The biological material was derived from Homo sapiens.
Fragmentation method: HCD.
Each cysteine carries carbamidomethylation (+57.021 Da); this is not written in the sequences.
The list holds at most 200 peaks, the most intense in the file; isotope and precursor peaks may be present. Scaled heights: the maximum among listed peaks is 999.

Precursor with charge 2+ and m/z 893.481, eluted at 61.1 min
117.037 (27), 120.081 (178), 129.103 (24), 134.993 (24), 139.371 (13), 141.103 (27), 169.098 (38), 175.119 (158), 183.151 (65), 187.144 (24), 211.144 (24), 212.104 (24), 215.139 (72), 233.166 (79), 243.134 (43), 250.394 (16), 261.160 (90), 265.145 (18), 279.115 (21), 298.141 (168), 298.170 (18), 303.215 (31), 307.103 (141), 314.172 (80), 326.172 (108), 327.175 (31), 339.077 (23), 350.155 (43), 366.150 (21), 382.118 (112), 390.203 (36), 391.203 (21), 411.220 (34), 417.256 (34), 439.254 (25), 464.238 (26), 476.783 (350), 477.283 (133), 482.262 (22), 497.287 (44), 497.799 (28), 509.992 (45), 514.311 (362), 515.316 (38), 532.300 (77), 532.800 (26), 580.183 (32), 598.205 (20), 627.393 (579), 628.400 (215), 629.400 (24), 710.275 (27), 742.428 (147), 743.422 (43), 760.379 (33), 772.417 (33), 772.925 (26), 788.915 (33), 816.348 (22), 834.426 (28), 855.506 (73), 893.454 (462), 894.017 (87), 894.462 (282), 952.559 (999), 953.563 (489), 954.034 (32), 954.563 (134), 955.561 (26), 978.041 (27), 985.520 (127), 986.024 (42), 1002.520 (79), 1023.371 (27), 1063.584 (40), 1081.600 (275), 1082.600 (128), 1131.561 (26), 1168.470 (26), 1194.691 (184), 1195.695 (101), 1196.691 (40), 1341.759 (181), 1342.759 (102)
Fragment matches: 175.119 y1; 303.215 y2; 417.256 y3; 514.311 y4; 627.393 y5; 742.428 y6; 855.506 y7; 952.559 y8; 476.783 y8^2; 1081.600 y9; 1194.691 y10; 1341.759 y11; 772.417 y13^2; 243.134 b2; 314.172 b3; 497.287 y4-NH3; 1063.584 y9-H2O; 532.300 y9-H2O^2; 215.139 a2; 183.151 PL-CO internal; 211.144 PL internal; 212.104 PN internal; 233.166 FL-CO internal; 261.160 FL internal; 279.115 MF internal; 326.172 PLD internal; 350.155 AMF internal; 390.203 FLE internal; 439.254 PLDL internal; 120.081 immonium F; 327.175 PLD internal M+1; 391.203 FLE internal M+1; 477.283 y8^2 M+1; 515.316 y4 M+1; 532.800 y9-H2O^2 M+1; 628.400 y5 M+1; 629.400 y5 M+2; 772.925 y13^2 M+1; 953.563 y8 M+1; 954.563 y8 M+2; 955.561 y8 M+3; 1082.600 y9 M+1; 1195.695 y10 M+1; 1196.691 y10 M+2; 1342.759 y11 M+1
Match: EIAMFLEPLDLPNKR - 98%
Formula: C81H132N20O23S; Calculated mass: 1784.9495 Da; Explained intensity: 72%; Cleavages seen: 13 of 14; Species: Homo sapiens; Precursor neutral mass: 1784.947 Da; Residues whose order the peaks leave open: E1-I2